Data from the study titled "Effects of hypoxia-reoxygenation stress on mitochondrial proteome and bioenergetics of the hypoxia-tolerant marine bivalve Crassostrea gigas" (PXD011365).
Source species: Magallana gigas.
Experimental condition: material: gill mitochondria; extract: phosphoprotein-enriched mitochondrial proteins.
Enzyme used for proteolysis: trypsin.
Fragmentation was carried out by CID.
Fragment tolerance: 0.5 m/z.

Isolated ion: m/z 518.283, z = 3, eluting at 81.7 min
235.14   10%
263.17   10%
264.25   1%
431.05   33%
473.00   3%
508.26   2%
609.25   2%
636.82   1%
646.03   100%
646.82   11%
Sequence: YVPLKETITGFER, probable
Elemental formula: C72H113N17O21
Calculated mass: 1551.8297 Da
Share of listed intensity explained: 92%
Bond coverage: 3 of 12
Stretches of unproven order: Y1-V2, P3-I8, G10-R13
Peak assignments:
235.14	a_2
263.17	b_2
431.05	y_11^3+
473.00	b_8^2+
508.26	y_4
609.25	y_5
646.03	y_11^2+